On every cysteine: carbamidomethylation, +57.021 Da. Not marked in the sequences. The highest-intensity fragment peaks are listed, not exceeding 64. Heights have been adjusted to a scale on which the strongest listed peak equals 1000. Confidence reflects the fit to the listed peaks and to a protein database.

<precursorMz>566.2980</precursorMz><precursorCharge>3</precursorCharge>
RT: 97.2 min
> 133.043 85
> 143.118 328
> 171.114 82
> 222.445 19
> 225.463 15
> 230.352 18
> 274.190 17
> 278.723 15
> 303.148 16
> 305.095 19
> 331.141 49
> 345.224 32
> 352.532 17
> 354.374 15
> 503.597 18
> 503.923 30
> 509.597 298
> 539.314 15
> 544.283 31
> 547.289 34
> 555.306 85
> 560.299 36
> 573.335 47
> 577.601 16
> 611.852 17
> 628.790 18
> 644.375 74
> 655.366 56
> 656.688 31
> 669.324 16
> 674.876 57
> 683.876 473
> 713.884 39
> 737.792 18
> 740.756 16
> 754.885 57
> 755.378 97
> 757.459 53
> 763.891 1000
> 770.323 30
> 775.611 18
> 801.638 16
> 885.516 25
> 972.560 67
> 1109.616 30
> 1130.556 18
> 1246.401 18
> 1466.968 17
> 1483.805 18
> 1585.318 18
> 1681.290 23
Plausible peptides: {"GLCGSIHSQLAK(succ)AVR": "high"}
Molecular formula: C71H121N23O23S
Calculated mass: 1695.8726 Da
Bonds covered: 13 of 14
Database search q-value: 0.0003
From protein: ATP synthase subunit gamma, mitochondrial (ATP3, P38077)
Position in protein: 115-129
Protein's organism: Saccharomyces cerevisiae
Measured neutral mass: 1695.872 Da
Residues the ladder does not order: V14-R15
Assigned peaks: 763.891 y13(2+), 683.876 y12(2+), 143.118 a2, 509.597 y13(3+), 755.378 y13-NH3(2+), 133.043 C(cam) immonium, 555.306 y9(2+), 171.114 b2, 644.375 y5, 972.560 y8, 754.885 y13-H2O(2+), 674.876 y12-H2O(2+), 655.366 y11(2+), 757.459 y6, 331.141 b3, 573.335 y4, 560.299 parent-H2O(3+), 547.289 y14(3+), 345.224 y3, 1109.616 y9, 885.516 y7, 305.095 int. CGS, 611.852 y10(2+), 274.190 y2, 303.148 a3

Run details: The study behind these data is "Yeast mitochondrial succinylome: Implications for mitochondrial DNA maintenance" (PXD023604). The analysed material came from Saccharomyces cerevisiae. Mitoplast proteins acetone-precipitated, reduced, alkylated, trypsin-digested, oxidised with H2O2, C18 SPE; 5% kept for protein background, 95% enriched with anti-succinyllysine antibody resin; LC-MS/MS on LTQ Orbitrap Elite. Sample conditions: material: mitochondria (mitoplasts); genotype: wild type; extract: anti-succinyllysine enrichment. Proteolytic enzyme: trypsin. Tandem mass spectra were obtained on LTQ Orbitrap Elite by means of HCD fragmentation.